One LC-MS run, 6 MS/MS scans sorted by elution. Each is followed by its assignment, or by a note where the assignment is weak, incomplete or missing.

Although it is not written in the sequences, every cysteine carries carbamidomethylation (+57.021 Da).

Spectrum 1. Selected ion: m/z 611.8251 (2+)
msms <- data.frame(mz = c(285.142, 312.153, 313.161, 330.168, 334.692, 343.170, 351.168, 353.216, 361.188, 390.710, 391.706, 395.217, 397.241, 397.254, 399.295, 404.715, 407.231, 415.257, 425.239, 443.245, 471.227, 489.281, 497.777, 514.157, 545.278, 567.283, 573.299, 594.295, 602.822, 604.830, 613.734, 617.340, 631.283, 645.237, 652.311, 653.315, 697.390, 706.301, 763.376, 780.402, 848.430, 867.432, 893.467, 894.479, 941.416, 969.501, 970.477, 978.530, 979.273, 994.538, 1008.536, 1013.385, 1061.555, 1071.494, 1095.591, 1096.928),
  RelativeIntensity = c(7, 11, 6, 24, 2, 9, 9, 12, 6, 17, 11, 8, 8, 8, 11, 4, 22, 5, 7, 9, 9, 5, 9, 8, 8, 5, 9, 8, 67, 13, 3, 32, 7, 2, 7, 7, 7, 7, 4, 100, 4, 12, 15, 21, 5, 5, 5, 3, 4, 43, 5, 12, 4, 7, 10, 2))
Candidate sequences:
#1 EVTIYQEGRK - secure, 99%
Peak labels:
- y4, 489.28
- y5 +Q, 617.34
- y6 +Y, 780.40
- y6++, 390.71
- y8 +TI, 994.54
- y8++, 497.78
- b3 +EVT, 330.17
- b4 +I, 443.25
- y6-NH3, 763.38
- b3-H2O, 312.15
- b4-H2O, 425.24
- a4, 415.26
- p-H2O++, 602.82

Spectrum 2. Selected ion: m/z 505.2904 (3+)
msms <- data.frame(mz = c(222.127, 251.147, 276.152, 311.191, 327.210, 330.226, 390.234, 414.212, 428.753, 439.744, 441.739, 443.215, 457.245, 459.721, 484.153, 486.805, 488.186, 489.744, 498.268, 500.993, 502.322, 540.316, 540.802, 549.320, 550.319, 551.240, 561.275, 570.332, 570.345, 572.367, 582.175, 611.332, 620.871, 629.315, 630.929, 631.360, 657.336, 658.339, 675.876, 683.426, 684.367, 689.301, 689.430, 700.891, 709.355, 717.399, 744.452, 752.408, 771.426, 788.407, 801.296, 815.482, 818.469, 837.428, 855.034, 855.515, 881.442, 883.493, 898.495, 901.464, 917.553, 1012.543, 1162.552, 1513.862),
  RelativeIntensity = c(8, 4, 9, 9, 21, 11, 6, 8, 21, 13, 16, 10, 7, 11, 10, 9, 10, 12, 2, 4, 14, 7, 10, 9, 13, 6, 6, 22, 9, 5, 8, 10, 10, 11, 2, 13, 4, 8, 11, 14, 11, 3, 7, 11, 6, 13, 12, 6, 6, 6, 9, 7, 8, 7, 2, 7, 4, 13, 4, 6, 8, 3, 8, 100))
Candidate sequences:
#1 IGRDKEALEIIEK - secure, 99%
Peak labels:
- y2 +EK, 276.15
- y4 +II, 502.32
- y5 +E, 631.36
- y6 +L, 744.45
- y7 +A, 815.48
- y12++, 700.89
- b3 +IGR, 327.21
- b5 +DK, 570.33
- b8 +EAL, 883.49
- b9 +E, 1012.54
- b12++ +IIE, 684.37
- b7-H2O, 752.41
- b9-NH3++, 498.27
- b11-NH3++, 611.33
- b12-NH3++, 675.88
- internal GRDK, 457.25

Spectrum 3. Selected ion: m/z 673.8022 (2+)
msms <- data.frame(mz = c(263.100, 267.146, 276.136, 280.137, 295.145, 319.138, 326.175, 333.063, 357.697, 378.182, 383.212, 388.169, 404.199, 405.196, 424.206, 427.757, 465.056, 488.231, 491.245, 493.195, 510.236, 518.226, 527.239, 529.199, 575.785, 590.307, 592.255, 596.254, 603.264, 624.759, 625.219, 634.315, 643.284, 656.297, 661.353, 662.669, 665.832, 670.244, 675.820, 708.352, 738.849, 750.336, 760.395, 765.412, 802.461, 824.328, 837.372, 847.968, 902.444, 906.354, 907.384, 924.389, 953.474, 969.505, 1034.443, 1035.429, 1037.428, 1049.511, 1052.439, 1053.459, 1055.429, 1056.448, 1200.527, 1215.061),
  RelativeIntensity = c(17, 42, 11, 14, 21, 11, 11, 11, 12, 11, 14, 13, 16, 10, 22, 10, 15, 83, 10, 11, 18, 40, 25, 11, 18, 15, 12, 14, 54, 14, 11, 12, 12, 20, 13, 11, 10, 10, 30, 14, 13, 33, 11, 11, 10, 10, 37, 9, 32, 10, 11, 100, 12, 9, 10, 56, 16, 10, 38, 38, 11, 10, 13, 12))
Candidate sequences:
#1 FFQSSFDPDEK - secure, 99%
Peak labels:
- y4, 488.23
- y5 +D, 603.26
- y6 +F, 750.34
- y7 +S, 837.37
- y8 +S, 924.39
- y9 +Q, 1052.44
- b2 +FF, 295.15
- b4 +QS, 510.24
- y8-NH3, 907.38
- y9-H2O, 1034.44
- y9-NH3, 1035.43
- y9-NH3++, 518.23
- b3-H2O, 405.20
- a2, 267.15
- internal FQ, 276.14

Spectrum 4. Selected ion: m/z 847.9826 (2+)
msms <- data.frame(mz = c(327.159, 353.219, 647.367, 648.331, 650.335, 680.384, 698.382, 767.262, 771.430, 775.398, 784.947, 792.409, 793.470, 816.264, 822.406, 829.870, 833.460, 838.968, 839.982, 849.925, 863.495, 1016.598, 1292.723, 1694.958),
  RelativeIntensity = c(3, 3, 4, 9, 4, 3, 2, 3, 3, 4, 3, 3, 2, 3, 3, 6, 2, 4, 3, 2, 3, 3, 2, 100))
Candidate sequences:
#1 KFEDKLAALYIQQK - uncertain, 60%
Peak labels:
- y7, 863.50
- b5, 648.33
- b11, 1292.72
- p-H2O++, 838.97
- p, 1694.96

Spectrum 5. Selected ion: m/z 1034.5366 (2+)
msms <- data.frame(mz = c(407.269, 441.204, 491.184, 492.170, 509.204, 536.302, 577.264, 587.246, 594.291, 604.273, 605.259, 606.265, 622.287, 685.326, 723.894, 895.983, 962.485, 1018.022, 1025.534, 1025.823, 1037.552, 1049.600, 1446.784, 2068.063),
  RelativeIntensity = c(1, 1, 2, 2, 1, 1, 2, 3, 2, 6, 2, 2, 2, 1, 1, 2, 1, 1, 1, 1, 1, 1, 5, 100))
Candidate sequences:
#1 YNSGSIPDVSGLDKVEFLK - probable, 90%
Peak labels:
- y3 +FLK, 407.27
- y4 +E, 536.30
- y13, 1446.78
- y13++, 723.89
- y17++, 895.98
- b5, 509.20
- b6 +I, 622.29
- b5-H2O, 491.18
- b5-NH3, 492.17
- b6-H2O, 604.27
- b6-NH3, 605.26
- a6, 594.29
- p-H2O++, 1025.53
- p, 2068.06

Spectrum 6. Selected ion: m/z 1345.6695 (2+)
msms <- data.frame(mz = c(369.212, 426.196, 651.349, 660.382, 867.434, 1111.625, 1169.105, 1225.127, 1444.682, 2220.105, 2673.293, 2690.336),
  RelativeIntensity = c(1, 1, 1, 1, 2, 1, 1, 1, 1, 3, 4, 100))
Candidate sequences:
#1 ENNLPEGISCLINGDYQIGELLTK - uncertain, 60%
Peak labels:
- y6, 660.38
- y20, 2220.11
- b8, 867.43
- p, 2690.34

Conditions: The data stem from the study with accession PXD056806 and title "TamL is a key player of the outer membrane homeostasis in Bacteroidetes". Source organism: Flavobacterium johnsoniae. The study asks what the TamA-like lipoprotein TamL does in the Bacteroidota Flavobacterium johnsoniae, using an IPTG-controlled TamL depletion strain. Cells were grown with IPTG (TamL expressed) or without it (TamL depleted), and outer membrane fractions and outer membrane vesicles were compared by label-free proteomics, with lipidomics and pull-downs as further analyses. Experimental condition: medium: CYE medium. The digest was prepared with trypsin. Instrument for these spectra: timsTOF Pro.